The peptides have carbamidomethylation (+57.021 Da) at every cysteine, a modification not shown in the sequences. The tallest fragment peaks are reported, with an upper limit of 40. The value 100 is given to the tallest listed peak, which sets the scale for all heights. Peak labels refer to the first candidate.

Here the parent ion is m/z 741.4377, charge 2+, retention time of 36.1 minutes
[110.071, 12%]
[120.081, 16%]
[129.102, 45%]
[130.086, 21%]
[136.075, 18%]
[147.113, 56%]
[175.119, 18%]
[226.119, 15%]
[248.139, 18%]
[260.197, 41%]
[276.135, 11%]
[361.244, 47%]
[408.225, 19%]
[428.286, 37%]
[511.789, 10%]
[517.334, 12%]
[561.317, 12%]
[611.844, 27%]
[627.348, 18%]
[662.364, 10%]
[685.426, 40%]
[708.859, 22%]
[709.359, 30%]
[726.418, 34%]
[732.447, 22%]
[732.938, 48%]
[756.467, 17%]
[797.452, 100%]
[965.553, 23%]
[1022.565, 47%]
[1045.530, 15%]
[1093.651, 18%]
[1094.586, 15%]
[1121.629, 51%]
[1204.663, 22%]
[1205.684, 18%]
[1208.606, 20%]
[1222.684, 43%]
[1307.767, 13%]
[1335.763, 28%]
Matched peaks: 147.113: y1+; 260.197: y2+; 361.244: y3+; 517.334: y5+; 685.426: y7+; 756.467: y8+; 627.348: b5+; 726.418: b6+; 797.452: b7+; 965.553: b9+; 1022.565: b10+; 511.789: b10++; 1121.629: b11+; 561.317: b11++; 1222.684: b12+; 611.844: b12++; 1335.763: b13+; 129.102: y1-H2O+; 130.086: y1-NH3+; 1307.767: y13-H2O+; 1204.663: b12-H2O+; 226.119: internal PAG
Match: REELVVAPAGVTLK
Match confidence: 0.99
PTMs: none | Formula: C66H116N18O20 | Monoisotopic mass: 1480.8613 Da | Error: -0.3 ppm | Intensity explained: 66% | Bond coverage: 8 of 13 | Neutral mass: 1480.861 Da | Order not fixed by the main ion series: R1-V5, P8-A9

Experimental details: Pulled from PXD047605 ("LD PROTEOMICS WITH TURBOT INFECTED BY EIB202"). The sample is from Scophthalmus maximus. The sample: material: liver lipid droplets; time: 48 hours post-injection; treatment: PBS injection (control). Proteolysis: trypsin. Note that the data were acquired on Q Exactive HF with HCD fragmentation.